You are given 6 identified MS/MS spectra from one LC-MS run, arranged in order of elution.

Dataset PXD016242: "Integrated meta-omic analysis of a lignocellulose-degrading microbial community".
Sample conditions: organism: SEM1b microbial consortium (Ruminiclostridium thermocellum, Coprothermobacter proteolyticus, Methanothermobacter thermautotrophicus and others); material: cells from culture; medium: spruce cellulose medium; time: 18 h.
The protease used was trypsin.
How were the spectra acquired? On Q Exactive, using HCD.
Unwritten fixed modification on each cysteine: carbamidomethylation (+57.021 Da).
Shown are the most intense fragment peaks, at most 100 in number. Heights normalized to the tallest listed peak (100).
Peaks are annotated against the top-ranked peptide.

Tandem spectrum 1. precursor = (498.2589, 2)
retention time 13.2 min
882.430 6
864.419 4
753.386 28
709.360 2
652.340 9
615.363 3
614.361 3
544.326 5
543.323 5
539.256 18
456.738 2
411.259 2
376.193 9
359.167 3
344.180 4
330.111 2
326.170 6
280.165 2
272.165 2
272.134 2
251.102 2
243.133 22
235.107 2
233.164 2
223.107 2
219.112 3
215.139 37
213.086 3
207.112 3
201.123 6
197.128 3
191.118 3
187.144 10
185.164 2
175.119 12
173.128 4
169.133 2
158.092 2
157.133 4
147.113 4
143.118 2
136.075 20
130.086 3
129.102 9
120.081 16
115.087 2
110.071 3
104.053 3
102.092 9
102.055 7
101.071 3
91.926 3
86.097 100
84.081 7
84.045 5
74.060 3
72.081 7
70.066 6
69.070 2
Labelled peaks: 74.060 -> imm(T), 84.045 -> imm(E-H2O), 86.097 -> imm(L/I), 102.055 -> imm(E), 136.075 -> imm(Y), 158.092 -> y1-NH3, 175.119 -> y1, 215.139 -> a2, 223.107 -> int(YS-CO), 243.133 -> b2, 251.102 -> int(YS), 272.134 -> y2-NH3, 326.170 -> b3-H2O, 344.180 -> b3, 359.167 -> y3-NH3, 376.193 -> y3, 539.256 -> y4, 652.340 -> y5, 753.386 -> y6, 864.419 -> y7-H2O, 882.430 -> y7
Top candidate: IETLYSNR (99%)

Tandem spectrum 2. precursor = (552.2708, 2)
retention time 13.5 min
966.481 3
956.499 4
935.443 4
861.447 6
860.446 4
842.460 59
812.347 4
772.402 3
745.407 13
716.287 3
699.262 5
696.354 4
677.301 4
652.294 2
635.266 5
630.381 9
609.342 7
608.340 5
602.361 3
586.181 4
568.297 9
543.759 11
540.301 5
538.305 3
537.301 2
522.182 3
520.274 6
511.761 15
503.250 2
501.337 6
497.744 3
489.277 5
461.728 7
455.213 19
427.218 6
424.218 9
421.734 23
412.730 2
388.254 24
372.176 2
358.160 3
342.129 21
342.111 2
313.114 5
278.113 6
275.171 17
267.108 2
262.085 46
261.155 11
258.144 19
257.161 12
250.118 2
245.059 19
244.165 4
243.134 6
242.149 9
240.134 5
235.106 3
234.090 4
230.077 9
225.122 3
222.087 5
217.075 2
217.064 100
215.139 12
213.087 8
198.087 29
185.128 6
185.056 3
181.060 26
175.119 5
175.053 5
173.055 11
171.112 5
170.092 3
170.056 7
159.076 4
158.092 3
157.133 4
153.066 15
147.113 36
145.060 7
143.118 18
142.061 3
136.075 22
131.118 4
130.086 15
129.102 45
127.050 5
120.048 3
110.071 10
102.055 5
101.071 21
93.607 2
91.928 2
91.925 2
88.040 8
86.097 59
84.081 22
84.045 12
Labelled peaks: 84.045 -> imm(E-H2O), 84.081 -> imm(K-NH3), 86.097 -> imm(L/I), 88.040 -> imm(D), 101.071 -> imm(Q), 102.055 -> imm(E), 120.048 -> a1, 129.102 -> y1-H2O, 130.086 -> y1-NH3, 147.113 -> y1, 198.087 -> b2-CH4SO, 234.090 -> a2, 245.059 -> b2-NH3, 257.161 -> y2-H2O, 258.144 -> y2-NH3, 262.085 -> b2, 275.171 -> y2, 342.111 -> b3-NH3, 342.129 -> int(PDE), 358.160 -> int(DEI), 388.254 -> y3, 412.730 -> y7-H2O++, 421.734 -> y7++, 455.213 -> int(PDEI), 501.337 -> y4, 520.274 -> precursor-CH4SO++, 543.759 -> precursor-NH3++, 568.297 -> int(PDEIL), 586.181 -> b5-NH3, 630.381 -> y5, 652.294 -> b6-CH4SO, 696.354 -> int(PDEILQ), 699.262 -> b6-NH3, 716.287 -> b6, 745.407 -> y6, 812.347 -> b7-NH3, 842.460 -> y7, 956.499 -> y8
Top candidate: M(ox)NPDEILQK (90%)

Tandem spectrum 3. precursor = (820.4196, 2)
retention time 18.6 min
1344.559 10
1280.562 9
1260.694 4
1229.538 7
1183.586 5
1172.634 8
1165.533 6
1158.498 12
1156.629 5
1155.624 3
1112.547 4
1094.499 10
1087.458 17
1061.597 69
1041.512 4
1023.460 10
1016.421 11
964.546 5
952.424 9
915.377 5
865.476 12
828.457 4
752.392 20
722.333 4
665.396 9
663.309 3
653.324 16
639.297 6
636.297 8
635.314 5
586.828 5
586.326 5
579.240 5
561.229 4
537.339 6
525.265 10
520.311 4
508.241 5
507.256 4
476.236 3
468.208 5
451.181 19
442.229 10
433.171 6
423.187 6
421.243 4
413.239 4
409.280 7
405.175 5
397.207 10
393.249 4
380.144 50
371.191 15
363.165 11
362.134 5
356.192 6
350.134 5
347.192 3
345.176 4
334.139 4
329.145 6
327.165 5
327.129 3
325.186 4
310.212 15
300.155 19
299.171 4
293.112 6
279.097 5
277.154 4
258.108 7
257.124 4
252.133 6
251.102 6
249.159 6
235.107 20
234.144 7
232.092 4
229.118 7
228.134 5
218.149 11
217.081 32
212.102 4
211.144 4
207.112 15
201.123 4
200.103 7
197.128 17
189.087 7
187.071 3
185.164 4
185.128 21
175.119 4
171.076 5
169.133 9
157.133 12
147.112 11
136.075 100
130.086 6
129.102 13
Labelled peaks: 129.102 -> y1-H2O, 130.086 -> y1-NH3, 136.075 -> imm(Y), 147.112 -> y1, 169.133 -> int(PV-CO), 189.087 -> a2, 197.128 -> int(PV), 200.103 -> int(AQ), 207.112 -> int(YA-CO), 217.081 -> b2, 228.134 -> int(VQ), 234.144 -> y2, 235.107 -> int(YA), 251.102 -> int(YS), 257.124 -> int(QQ), 279.097 -> int(DY), 310.212 -> int(PVI), 325.186 -> int(QPV), 350.134 -> int(DYA), 356.192 -> int(VQQ), 362.134 -> b3-H2O, 363.165 -> int(YAQ), 380.144 -> b3, 397.207 -> y3, 409.280 -> int(PVIV), 423.187 -> a4, 433.171 -> b4-H2O, 451.181 -> b4, 507.256 -> y4-H2O, 508.241 -> y4-NH3, 525.265 -> y4, 537.339 -> int(PVIVQ), 561.229 -> b5-H2O, 579.240 -> b5, 586.326 -> y10-H2O++, 586.828 -> y10-H2O++ M+1, 635.314 -> y5-H2O, 636.297 -> y5-NH3, 653.324 -> y5, 665.396 -> int(PVIVQQ), 752.392 -> y6, 865.476 -> y7, 964.546 -> y8, 1061.597 -> y9, 1172.634 -> y10-NH3, 1260.694 -> y11
Top candidate: TDYAQPVIVQQYSK (99%)

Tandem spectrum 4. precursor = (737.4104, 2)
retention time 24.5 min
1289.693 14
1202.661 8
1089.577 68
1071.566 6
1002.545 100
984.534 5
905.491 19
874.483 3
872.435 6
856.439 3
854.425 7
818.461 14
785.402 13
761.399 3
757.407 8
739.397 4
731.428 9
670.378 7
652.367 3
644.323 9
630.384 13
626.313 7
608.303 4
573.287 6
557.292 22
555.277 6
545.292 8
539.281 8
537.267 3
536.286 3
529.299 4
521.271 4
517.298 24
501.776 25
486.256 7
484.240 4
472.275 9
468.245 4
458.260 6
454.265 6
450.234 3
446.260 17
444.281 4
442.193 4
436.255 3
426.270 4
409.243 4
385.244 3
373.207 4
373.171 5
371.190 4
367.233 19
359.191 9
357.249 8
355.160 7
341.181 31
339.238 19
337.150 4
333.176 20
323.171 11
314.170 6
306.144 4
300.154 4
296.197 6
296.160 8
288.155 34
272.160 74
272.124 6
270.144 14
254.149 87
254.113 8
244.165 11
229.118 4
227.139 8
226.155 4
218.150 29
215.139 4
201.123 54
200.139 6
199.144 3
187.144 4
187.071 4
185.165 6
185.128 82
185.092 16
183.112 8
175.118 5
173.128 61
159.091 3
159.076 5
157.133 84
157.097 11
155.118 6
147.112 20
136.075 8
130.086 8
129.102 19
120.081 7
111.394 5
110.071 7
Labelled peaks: 129.102 -> y1-H2O, 130.086 -> y1-NH3, 147.112 -> y1, 157.097 -> int(SP-CO), 157.133 -> a2, 159.076 -> int(DA-CO), 185.092 -> int(SP), 185.128 -> b2, 187.071 -> int(DA), 187.144 -> int(TL-CO), 200.139 -> y2-H2O, 201.123 -> y2-NH3, 215.139 -> int(TL), 218.150 -> y2, 229.118 -> int(ID), 244.165 -> a3, 254.113 -> int(SPS-H2O), 254.149 -> b3-H2O, 270.144 -> int(SIS-H2O), 272.124 -> int(SPS), 272.160 -> b3, 288.155 -> int(SIS), 300.154 -> int(AID), 333.176 -> y3, 357.249 -> a4, 367.233 -> b4-H2O, 371.190 -> int(AIDA), 373.171 -> int(PSST), 373.207 -> int(STLA), 385.244 -> b4, 444.281 -> a5, 446.260 -> y4, 454.265 -> b5-H2O, 472.275 -> b5, 486.256 -> int(PSSTL), 501.776 -> y10++, 517.298 -> y5, 536.286 -> y11-H2O++, 545.292 -> y11++, 557.292 -> int(PSSTLA), 630.384 -> y6, 731.428 -> y7, 818.461 -> y8, 905.491 -> y9, 984.534 -> y10-H2O, 1002.545 -> y10, 1071.566 -> y11-H2O, 1089.577 -> y11, 1202.661 -> y12, 1289.693 -> y13
Top candidate: ALSISPSSTLAIDAK (99%)

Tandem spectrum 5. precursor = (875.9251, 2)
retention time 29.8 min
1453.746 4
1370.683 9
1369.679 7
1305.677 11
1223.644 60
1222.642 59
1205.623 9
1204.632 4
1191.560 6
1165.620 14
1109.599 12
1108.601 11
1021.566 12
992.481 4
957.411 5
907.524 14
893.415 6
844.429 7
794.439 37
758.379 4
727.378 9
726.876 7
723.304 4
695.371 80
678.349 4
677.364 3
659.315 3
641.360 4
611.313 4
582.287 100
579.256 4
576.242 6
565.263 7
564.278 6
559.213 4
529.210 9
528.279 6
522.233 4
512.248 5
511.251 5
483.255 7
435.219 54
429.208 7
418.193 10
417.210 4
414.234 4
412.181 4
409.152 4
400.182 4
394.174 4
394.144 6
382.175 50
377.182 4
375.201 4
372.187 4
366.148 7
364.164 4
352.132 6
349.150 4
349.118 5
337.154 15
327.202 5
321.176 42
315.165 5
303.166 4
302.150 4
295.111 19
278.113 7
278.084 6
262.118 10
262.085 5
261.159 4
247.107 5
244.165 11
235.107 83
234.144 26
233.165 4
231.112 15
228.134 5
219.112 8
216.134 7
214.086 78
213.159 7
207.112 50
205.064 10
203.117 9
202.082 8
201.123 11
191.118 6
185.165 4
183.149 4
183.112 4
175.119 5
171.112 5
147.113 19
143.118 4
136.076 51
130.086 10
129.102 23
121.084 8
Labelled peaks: 129.102 -> y1-H2O, 130.086 -> y1-NH3, 136.076 -> imm(Y), 147.113 -> y1, 185.165 -> int(LV-CO), 191.118 -> int(AF-CO), 202.082 -> int(SN), 205.064 -> int(M(ox)G), 207.112 -> a2, 213.159 -> int(LV), 216.134 -> y2-H2O, 219.112 -> int(AF), 228.134 -> int(NL), 233.165 -> int(IF-CO), 234.144 -> y2, 235.107 -> b2, 261.159 -> int(IF), 262.085 -> int(M(ox)GG), 262.118 -> int(FN), 295.111 -> int(FM(ox)), 303.166 -> y3-H2O, 315.165 -> int(SNL), 321.176 -> y3, 327.202 -> int(NLV), 349.118 -> int(M(ox)GGS), 349.150 -> int(FNS), 352.132 -> int(FM(ox)G), 364.164 -> b3-H2O, 366.148 -> int(AFM(ox)), 372.187 -> int(GSNL), 375.201 -> int(IFN), 382.175 -> b3, 409.152 -> int(FM(ox)GG), 414.234 -> int(SNLV), 417.210 -> y4-H2O, 418.193 -> y4-NH3, 435.219 -> y4, 522.233 -> b5-CH4SO, 529.210 -> b4, 564.278 -> y5-H2O, 565.263 -> y5-NH3, 579.256 -> b6-CH4SO, 582.287 -> y5, 677.364 -> y6-H2O, 678.349 -> y6-NH3, 695.371 -> y6, 794.439 -> y7, 893.415 -> b9-CH4SO, 907.524 -> y8, 957.411 -> b9, 992.481 -> b10-CH4SO, 1021.566 -> y9, 1108.601 -> y10, 1109.599 -> y10 M+1, 1165.620 -> y11, 1204.632 -> y12-H2O, 1205.623 -> y12-NH3, 1222.642 -> y12, 1223.644 -> y12 M+1, 1305.677 -> y13-CH4SO, 1369.679 -> y13, 1370.683 -> y13 M+1
Top candidate: YAFM(ox)GGSNLVIFNSSK (99%)

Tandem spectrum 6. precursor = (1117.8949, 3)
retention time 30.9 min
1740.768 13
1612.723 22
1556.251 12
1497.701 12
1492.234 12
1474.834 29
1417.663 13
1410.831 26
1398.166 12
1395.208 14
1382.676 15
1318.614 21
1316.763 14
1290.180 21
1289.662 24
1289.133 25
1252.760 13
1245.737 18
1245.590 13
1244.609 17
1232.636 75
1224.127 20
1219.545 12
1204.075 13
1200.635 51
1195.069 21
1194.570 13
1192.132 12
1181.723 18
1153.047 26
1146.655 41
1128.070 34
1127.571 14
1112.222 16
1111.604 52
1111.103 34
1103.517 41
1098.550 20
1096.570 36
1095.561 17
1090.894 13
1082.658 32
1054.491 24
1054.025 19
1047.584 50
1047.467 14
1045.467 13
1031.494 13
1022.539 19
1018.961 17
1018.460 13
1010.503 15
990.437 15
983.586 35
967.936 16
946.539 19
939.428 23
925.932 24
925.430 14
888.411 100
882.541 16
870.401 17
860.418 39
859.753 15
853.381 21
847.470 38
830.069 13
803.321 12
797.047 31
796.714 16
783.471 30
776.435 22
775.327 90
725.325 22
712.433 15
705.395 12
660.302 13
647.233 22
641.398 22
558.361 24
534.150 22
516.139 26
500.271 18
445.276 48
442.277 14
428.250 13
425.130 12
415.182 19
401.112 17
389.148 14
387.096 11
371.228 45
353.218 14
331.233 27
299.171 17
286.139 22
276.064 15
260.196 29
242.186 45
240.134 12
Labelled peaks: 242.186 -> b2, 260.196 -> y2, 276.064 -> int(CD), 299.171 -> int(INA), 331.233 -> y3, 353.218 -> b3-H2O, 371.228 -> b3, 389.148 -> int(CDI), 428.250 -> y4-NH3, 445.276 -> y4, 500.271 -> b4, 534.150 -> int(EECD), 558.361 -> y5, 641.398 -> y6-CH4SO, 660.302 -> b5, 705.395 -> y6, 712.433 -> y7-CH4SO, 725.325 -> int(PIFHDD), 775.327 -> b6, 776.435 -> y7, 783.471 -> y8-CH4SO, 847.470 -> y8, 860.418 -> a7, 870.401 -> b7-H2O, 882.541 -> y9-CH4SO, 888.411 -> b7, 939.428 -> b15++, 946.539 -> y9, 967.936 -> b16++, 983.586 -> y10-CH4SO, 1018.460 -> b17++, 1018.961 -> b17++ M+1, 1045.467 -> b18-NH3++, 1047.584 -> y10, 1054.025 -> y20++, 1082.658 -> y11-CH4SO, 1095.561 -> y21-CH4SO++, 1098.550 -> b9, 1103.517 -> b19++, 1112.222 -> precursor-NH3+++, 1127.571 -> y21++, 1128.070 -> y21++ M+1, 1146.655 -> y11, 1153.047 -> b20++, 1181.723 -> y12-CH4SO, 1194.570 -> b21-H2O++, 1195.069 -> b21-NH3++, 1200.635 -> y23-CH4SO++, 1224.127 -> y23-NH3++, 1232.636 -> y23++, 1252.760 -> y13-CH4SO, 1316.763 -> y13, 1382.676 -> b11, 1410.831 -> y15-CH4SO, 1474.834 -> y15, 1497.701 -> b12, 1612.723 -> b13
Top candidate: LKEECDIPIFHDDQHGTAVVTVAAM(ox)INALK (99%)